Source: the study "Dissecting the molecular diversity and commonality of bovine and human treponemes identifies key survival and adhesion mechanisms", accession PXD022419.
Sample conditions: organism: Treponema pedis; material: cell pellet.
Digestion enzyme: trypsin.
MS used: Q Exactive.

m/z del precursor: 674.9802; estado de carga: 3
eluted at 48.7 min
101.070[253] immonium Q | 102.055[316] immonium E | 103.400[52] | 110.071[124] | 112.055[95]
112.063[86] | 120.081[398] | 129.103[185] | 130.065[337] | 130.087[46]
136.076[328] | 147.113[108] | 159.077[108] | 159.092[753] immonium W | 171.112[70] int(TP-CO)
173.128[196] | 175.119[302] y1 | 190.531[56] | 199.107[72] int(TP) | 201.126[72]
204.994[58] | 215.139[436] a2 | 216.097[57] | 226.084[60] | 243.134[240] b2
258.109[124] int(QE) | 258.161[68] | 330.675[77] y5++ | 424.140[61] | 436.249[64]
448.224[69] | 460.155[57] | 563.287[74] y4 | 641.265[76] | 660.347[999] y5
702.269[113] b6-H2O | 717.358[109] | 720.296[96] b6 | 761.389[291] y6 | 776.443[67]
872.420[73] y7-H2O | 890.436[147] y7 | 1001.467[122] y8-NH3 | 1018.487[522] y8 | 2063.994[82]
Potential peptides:
1) LEENSM[Oxidation]WVQETPTTWR (prob. 99%)
Modified residues: oxidation on M6; Monoisotopic mass: 2021.9153 Da; Mass error: +1.7 ppm; Intensity explained: 63%; Bond coverage: 8 of 15; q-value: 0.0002; Precursor neutral mass: 2021.919 Da; Order not shown by the fragments: L1-E2, E3-M6, W7-V8, T13-W15